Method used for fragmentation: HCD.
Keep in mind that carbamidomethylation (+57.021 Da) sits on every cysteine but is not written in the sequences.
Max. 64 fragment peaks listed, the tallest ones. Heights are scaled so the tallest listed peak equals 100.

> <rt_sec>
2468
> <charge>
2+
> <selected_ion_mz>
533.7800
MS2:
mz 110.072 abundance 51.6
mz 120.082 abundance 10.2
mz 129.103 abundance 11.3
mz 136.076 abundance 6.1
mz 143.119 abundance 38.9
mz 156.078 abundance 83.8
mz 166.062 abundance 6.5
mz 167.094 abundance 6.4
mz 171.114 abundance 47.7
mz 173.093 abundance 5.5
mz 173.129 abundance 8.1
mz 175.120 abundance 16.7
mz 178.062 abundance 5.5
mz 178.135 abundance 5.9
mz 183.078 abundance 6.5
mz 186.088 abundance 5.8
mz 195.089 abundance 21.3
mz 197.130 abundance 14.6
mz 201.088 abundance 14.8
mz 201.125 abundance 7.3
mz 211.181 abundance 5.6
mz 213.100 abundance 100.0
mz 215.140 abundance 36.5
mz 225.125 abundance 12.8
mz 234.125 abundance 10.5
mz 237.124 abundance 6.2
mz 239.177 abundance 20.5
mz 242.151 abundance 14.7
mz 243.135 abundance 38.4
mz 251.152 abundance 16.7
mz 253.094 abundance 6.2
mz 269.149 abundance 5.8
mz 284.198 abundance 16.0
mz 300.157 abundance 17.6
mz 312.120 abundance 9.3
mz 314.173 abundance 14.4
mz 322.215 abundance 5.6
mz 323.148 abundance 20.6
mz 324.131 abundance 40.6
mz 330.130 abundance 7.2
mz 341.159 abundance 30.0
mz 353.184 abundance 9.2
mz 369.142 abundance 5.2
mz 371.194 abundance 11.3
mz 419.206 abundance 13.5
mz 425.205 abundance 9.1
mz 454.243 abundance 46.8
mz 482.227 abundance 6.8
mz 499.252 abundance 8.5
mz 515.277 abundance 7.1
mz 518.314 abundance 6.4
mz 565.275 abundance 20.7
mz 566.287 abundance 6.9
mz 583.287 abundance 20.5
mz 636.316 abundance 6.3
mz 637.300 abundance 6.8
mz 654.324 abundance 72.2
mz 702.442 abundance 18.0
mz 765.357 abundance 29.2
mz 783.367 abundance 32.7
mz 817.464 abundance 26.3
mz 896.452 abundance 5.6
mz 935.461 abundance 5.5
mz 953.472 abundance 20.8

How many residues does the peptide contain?
10 amino acid residues.

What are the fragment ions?
- 156.078: y1
- 213.100: y2
- 341.159: y3
- 454.243: y4
- 583.287: y5
- 654.324: y6
- 783.367: y7
- 896.452: y8
- 953.472: y9
- 171.114: b2
- 284.198: b3
- 195.089: y2-H2O
- 323.148: y3-H2O
- 324.131: y3-NH3
- 565.275: y5-H2O
- 636.316: y6-H2O
- 637.300: y6-NH3
- 765.357: y7-H2O
- 935.461: y9-H2O
- 143.119: a2
- 173.093: internal EA-CO
- 183.078: internal EA-H2O
- 186.088: internal QG
- 201.088: internal EA
- 215.140: internal LE-CO
- 225.125: internal LE-H2O
- 242.151: internal LQ
- 243.135: internal LE
- 300.157: internal GLE
- 312.120: internal EAE-H2O
- 314.173: internal LEA
- 330.130: internal EAE
- 353.184: internal ELQ-H2O
- 371.194: internal ELQ
- 110.072: immonium H

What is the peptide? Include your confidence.
LGLEAELQGH
Estimated confidence: very high

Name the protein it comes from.
WD and tetratricopeptide repeats protein 1 (WDTC1, Q8N5D0), residues 37 to 46.

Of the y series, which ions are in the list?
y1, y2, y3, y4, y5, y6, y7, y8 and y9.

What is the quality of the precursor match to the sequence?
That is an error of 0.0 ppm, since the calculated m/z is 533.7800.

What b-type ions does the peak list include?
b2 and b3.